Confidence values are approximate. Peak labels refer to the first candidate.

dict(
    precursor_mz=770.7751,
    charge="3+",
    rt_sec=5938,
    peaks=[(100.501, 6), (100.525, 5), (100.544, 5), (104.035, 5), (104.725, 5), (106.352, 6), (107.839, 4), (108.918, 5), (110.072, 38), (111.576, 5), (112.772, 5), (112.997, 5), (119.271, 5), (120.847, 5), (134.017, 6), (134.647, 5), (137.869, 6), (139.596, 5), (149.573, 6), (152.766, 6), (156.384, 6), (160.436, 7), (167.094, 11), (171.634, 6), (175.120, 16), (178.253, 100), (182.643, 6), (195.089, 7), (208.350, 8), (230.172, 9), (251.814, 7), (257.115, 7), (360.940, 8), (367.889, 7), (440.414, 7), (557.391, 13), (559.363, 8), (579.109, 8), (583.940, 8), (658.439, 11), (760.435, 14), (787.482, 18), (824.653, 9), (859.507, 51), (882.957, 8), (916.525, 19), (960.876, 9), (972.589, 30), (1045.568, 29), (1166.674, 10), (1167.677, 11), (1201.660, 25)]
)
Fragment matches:
  175.120 y1
  760.435 y7
  859.507 y8
  972.589 y9
  1166.674 y11
  557.391 b3
  658.439 b4
  787.482 b5
  916.525 b6
  1045.568 b7
  1201.660 b9
  167.094 int GH-CO
  195.089 int GH
  110.072 H immonium
  230.172 intact tag
  1167.677 y11 isotope
ID: [TMT6plex]-TLLTEEEVGHIVQSGTIVR
Posterior probability: 0.99
Close rivals: none in contention
Chemical formula: C98[13C]4H173N26[15N]O33; Calculated monoisotopic mass: 2309.2794 Da; Precursor mass error: +10.4 ppm; Intensity explained: 49%; From protein: Transcriptional regulator, Crp/Fnr family (Dhaf_3158, B8G1C8); Position in protein: 10-28; Protein's organism: Desulfitobacterium hafniense; Precursor neutral mass: 2309.303 Da

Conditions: Sample origin: Desulfitobacterium hafniense DCB-2. Conditions of this sample: strain: DCB-2; material: cells; extract: OFF-Gel peptide fraction; fraction: 03. Proteins were proteolysed with trypsin. Recorded with HCD fragmentation (instrument: Orbitrap Fusion Lumos).